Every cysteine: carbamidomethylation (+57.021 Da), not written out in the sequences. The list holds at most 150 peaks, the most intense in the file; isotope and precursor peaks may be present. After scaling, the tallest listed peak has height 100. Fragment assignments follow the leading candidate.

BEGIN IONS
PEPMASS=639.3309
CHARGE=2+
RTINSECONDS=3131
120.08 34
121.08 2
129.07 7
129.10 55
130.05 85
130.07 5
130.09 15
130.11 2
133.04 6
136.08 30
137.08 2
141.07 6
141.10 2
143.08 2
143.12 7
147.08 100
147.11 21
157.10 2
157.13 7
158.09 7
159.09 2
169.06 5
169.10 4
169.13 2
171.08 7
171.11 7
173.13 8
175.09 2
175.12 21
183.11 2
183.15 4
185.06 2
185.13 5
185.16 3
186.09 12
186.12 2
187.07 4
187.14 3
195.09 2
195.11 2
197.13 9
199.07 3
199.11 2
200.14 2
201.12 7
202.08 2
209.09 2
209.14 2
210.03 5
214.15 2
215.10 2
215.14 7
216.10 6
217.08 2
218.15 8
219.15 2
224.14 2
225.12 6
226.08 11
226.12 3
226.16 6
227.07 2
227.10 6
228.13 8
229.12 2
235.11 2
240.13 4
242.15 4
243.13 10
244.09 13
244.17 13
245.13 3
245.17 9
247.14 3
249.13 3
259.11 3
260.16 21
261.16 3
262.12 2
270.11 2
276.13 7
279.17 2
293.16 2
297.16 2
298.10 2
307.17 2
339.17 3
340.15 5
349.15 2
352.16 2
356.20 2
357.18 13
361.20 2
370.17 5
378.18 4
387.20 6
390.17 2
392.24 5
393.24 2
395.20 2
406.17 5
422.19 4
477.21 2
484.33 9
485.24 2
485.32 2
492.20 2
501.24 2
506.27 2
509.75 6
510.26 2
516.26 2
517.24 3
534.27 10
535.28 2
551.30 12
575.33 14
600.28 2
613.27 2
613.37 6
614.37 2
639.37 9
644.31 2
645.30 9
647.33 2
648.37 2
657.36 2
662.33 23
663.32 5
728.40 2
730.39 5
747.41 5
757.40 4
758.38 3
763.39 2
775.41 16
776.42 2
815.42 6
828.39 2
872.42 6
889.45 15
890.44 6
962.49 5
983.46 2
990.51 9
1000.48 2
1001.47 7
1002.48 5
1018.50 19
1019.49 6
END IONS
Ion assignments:
y(1)+: 147.08
y(2)+: 260.16
b(2)+: 186.12
b(4)+: 387.20
b(6)+: 662.33
b(7)+: 775.41
b(8)+: 889.45
b(9)+: 1018.50
b(9)++: 509.75
y(1)-H2O+: 129.07
y(1)-NH3+: 130.05
y(2)-H2O+: 242.15
y(2)-NH3+: 243.13
y(4)-H2O+: 485.24
b(2)-NH3+: 169.10
b(4)-NH3+: 370.17
b(5)-H2O+: 516.26
b(5)-NH3+: 517.24
b(6)-H2O+: 644.31
b(6)-NH3+: 645.30
b(7)-H2O+: 757.40
b(7)-NH3+: 758.38
b(8)-NH3+: 872.42
b(9)-H2O+: 1000.48
b(9)-NH3+: 1001.47
b(9)-NH3++: 501.24
a(7)+: 747.41
a(9)+: 990.51
internal LN-CO: 200.14
internal SN: 202.08
internal NE-CO: 216.10
internal NE-H2O: 226.08
internal LN: 228.13
internal NE: 244.09
internal GSN: 259.11
internal NF: 262.12
internal FQ: 276.13
internal LNE-H2O: 339.17
internal SNF: 349.15
internal QLN: 356.20
internal LNE: 357.18
internal GSNF: 406.17
internal SNFQ: 477.21
Imm-F: 120.08
Imm-F isotope: 121.08
b(9)++ isotope: 510.26
b(7)+ isotope: 776.42
b(9)+ isotope: 1019.49
Rank 1: KGSNFQLNELQ
Chance of being right: 0.99
PTMs: none
Theoretical neutral mass: 1276.6412 Da
Share of listed intensity explained: 48%
Cleavages seen: 7 of 10
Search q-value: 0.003
Residues the ladder does not order: K1-G2, S3-N4, F5-Q6

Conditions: Cleaved with trypsin. Acquisition instrument: Q Exactive.